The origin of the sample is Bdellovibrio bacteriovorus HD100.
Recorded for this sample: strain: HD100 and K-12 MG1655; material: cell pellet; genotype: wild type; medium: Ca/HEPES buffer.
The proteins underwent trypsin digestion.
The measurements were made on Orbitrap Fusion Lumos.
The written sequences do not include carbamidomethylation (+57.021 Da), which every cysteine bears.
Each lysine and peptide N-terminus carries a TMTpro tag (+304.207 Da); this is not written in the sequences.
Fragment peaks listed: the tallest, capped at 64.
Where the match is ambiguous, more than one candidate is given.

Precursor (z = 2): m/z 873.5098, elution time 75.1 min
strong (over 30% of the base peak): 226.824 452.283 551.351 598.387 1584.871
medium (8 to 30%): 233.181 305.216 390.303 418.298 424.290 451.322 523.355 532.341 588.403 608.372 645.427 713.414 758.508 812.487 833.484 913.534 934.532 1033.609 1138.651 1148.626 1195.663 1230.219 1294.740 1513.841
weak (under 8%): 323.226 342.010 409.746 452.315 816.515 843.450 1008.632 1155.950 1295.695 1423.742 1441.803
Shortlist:
  FVGPQTVDFK (0.99)
Modifications: only the fixed ones; Calculated monoisotopic mass: 1745.0009 Da; Explained intensity: 56%; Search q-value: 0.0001; From protein: Uncharacterized protein (Bd2072, Q6MLE0); Organism: Bdellovibrio bacteriovorus
Peaks accounted for:
305.216  intact tag
424.290  a1
451.322  y1
452.283  b1
523.355  a2
551.351  b2
598.387  y2
608.372  b3
713.414  y3
812.487  y4
833.484  b5
913.534  y5
934.532  b6
1033.609  b7
1138.651  y7
1148.626  b8
1195.663  y8
1294.740  y9
1295.695  b9